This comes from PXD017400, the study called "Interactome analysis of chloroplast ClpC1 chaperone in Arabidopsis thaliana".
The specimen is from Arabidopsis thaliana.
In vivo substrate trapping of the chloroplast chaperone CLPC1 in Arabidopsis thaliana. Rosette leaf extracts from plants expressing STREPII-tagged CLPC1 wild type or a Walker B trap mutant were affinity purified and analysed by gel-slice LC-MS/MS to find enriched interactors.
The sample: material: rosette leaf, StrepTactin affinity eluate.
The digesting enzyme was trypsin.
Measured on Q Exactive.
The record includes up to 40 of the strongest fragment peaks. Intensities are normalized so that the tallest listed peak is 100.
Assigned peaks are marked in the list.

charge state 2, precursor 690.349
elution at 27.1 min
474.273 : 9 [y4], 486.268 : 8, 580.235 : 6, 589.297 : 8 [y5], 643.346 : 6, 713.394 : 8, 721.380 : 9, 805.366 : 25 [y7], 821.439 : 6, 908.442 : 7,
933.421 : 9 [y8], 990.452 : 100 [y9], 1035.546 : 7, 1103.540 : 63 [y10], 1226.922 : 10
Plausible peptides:
1) LYIGQTDDLEGR (99%)
Modified residues: none | Calculated monoisotopic mass: 1378.6729 Da | Explained intensity: 76% | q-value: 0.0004 | Precursor neutral mass: 1378.683 Da